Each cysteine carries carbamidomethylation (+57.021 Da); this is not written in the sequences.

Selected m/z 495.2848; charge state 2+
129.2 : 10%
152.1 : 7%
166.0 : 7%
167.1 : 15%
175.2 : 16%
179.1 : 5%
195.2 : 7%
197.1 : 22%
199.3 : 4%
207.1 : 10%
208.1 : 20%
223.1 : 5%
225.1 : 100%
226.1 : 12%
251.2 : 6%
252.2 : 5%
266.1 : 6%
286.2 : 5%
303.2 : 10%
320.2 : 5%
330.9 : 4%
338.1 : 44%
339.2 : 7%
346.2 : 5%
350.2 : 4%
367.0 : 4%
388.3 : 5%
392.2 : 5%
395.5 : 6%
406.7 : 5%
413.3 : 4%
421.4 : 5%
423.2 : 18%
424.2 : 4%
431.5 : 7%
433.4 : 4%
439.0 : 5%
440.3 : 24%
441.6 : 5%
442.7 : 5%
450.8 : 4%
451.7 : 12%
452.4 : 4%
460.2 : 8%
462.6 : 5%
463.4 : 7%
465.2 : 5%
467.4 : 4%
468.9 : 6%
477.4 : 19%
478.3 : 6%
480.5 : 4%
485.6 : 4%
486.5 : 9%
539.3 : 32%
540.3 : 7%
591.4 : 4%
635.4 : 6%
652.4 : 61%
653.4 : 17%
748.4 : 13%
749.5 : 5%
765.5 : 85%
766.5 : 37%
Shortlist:
1. SHLLVHQR | 0.50
2. SHLIVHQR | 0.50
Leucine and isoleucine cannot be told apart here.
Peaks accounted for (top candidate):
* 175.2 = y1
* 197.1 = a2
* 207.1 = b2-18
* 208.1 = b2-17
* 225.1 = b2
* 286.2 = y2-17
* 303.2 = y2
* 320.2 = b3-18
* 338.1 = b3
* 423.2 = y3-17
* 424.2 = y3-17 13C
* 440.3 = y3
* 451.7 = y7(2+)
* 486.5 = precursor-18(2+)
* 539.3 = y4
* 540.3 = y4 13C
* 635.4 = y5-17
* 652.4 = y5
* 653.4 = y5 13C
* 748.4 = y6-17
* 749.5 = y6-17 13C
* 765.5 = y6
* 766.5 = y6 13C

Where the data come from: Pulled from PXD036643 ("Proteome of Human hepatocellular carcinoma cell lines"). Species of origin: Homo sapiens. Sample details: run type: fraction series; strain: HCCLM3; material: cultured cells; health: hepatocellular carcinoma; medium: DMEM with 10% fetal bovine serum; extract: whole-cell lysate tryptic peptides, high-pH reversed-phase fractionated; fraction: 4. Protease used: trypsin. The instrument in this experiment was Q Exactive HF; ions were fragmented by HCD. Fragment tolerance: 0.5 m/z.